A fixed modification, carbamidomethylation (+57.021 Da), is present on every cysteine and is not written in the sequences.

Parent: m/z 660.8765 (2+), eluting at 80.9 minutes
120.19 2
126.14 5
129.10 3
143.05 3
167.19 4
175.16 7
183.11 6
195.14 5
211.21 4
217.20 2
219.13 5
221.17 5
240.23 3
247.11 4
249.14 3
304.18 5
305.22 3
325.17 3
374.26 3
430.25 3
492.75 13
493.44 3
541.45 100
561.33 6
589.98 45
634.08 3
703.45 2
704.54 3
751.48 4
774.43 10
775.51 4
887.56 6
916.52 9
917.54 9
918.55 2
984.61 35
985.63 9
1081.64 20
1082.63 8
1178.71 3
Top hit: AAPPPLNVMAALR
Est. probability: 0.99
Other candidates: none
Elemental formula: C59H101N17O15S | Calculated monoisotopic mass: 1319.7384 Da | Share of listed intensity explained: 74% | Protein match: Indole-3-glycerol phosphate synthase (trpC, A0QX95) | Residues: 36-48 | Species: Mycolicibacterium smegmatis | Neutral mass: 1319.738 Da | Residues whose order the peaks leave open: N7-V8, A10-L12
Interpreted peaks: y10^2 541.45, y11^2 589.98, y9 984.61, y10 1081.64, y9^2 492.75, y7 774.43, y9 isotope 985.63, y10 isotope 1082.63, y1 175.16, y5 561.33, y8 887.56, y7 isotope 775.51, b3 240.23, y11 1178.71, y4 430.25, b2 143.05

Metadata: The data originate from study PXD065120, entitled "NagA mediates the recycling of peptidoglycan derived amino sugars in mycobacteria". Sampled organism(s): Mycolicibacterium smegmatis. The sample: material: whole cells; medium: Middlebrook 7H9; time: mid-exponential phase (OD600 0.8); genotype: wild type. Peptides were generated by digestion with trypsin. The spectra were recorded on Orbitrap Fusion. MS2 resolution: low (0.5 m/z tolerance).